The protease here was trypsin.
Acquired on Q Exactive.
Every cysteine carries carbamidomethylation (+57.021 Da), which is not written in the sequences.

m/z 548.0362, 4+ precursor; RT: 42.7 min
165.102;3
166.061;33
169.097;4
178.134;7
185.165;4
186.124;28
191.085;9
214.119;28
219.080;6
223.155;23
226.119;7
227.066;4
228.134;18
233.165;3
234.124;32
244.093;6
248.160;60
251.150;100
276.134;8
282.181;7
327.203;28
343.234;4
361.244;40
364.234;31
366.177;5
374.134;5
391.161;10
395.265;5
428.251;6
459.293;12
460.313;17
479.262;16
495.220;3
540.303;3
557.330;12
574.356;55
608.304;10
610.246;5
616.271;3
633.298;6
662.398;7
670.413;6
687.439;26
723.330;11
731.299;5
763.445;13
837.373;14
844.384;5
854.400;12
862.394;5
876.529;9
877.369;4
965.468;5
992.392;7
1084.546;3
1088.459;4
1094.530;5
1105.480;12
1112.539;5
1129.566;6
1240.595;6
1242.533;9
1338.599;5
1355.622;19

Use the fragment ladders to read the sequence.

For precursor m/z 548.0362 and charge 4+: neutral mass 2188.116 Da.

y series (read from the C-terminus; start 19.018, water plus a proton):
y2 248.160: +229.142 = possibly K + T (order not shown)
y3 361.244: +113.084 = L/I
y4 460.313: +99.069 = V
y5 574.356: +114.043 = N
y6 687.439: +113.083 = L/I
MH+ exceeds the last y ion by 1501.68, corresponding to residues not identified by this step

Beginning at a proton (1.007), read the b ions from the N-terminus:
b2 251.150: +250.143 = possibly H + L/I (order not shown)
b3 364.234: +113.084 = L/I
b4 479.262: +115.028 = D
b5 608.304: +129.042 = E
b6 723.330: +115.026 = D
b7 837.373: +114.043 = N
b8 965.468: +128.095 = K
b9 1112.539: +147.071 = F
b10 1240.595: +128.056 = Q
b11 1355.622: +115.027 = D

From b 1355.622, y 687.439 and the neutral mass: 147.07 = F

Reading, N- to C-terminus: [250.143]LDEDNKFQDFLNVL[229.142] (unresolved stretches are given as masses). L stands for leucine or isoleucine, which have the same mass.

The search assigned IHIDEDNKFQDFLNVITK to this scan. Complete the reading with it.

250.143: IH, 250.143 by calculation
229.142: TK, 229.143 by calculation
Whole peptide: calculated 2188.116 Da, measured 2188.116.

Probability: 0.99
Peaks accounted for: [(248.160, "y(2)"), (361.244, "y(3)"), (460.313, "y(4)"), (574.356, "y(5)"), (687.439, "y(6)"), (251.150, "b(2)"), (364.234, "b(3)"), (479.262, "b(4)"), (608.304, "b(5)"), (723.330, "b(6)"), (837.373, "b(7)"), (965.468, "b(8)"), (1112.539, "b(9)"), (1240.595, "b(10)"), (1355.622, "b(11)"), (343.234, "y(3)-H2O"), (557.330, "y(5)-NH3"), (670.413, "y(6)-NH3"), (1094.530, "b(9)-H2O"), (1338.599, "b(11)-NH3"), (223.155, "a(2)"), (1084.546, "a(9)"), (186.124, "internal NV-CO"), (214.119, "internal NV"), (228.134, "internal LN"), (244.093, "internal QD"), (276.134, "internal FQ"), (327.203, "internal LNV"), (366.177, "internal HID"), (391.161, "internal FQD"), (428.251, "internal NVIT"), (495.220, "internal HIDE")]